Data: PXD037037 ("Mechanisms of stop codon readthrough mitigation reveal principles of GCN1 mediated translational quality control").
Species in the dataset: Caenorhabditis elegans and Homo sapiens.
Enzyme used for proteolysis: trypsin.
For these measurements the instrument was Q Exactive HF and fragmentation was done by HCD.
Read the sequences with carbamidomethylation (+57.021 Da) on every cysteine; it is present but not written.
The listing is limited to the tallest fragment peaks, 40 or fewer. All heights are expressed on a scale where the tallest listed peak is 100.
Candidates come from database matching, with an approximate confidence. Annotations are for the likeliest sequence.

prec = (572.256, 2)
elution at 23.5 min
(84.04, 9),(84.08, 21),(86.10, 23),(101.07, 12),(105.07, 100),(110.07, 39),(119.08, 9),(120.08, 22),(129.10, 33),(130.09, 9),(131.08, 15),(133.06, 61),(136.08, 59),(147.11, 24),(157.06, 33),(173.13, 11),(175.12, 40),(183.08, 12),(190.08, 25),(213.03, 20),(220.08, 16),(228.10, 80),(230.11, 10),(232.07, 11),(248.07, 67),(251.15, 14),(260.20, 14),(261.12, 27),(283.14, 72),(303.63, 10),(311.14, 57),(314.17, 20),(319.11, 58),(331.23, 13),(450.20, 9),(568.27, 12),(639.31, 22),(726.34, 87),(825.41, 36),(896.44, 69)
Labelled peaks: {"y6": 726.34, "y8": 896.44, "b2": 248.07, "Imm-Y": 136.08, "b3": 319.11, "y1": 175.12, "y7": 825.41, "y5": 639.31, "a2": 220.08, "y4": 568.27, "Imm-E-H2O": 84.04, "y3-NH3": 450.20}
Top hit: SCAVSATYER
Reliability: 99%
PTMs: only the fixed ones
Calculated mass: 1142.5026 Da
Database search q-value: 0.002
Neutral mass: 1142.497 Da
Peptide ends: one end was not made by the enzyme
Order not shown by the fragments: S1-C2, T7-E9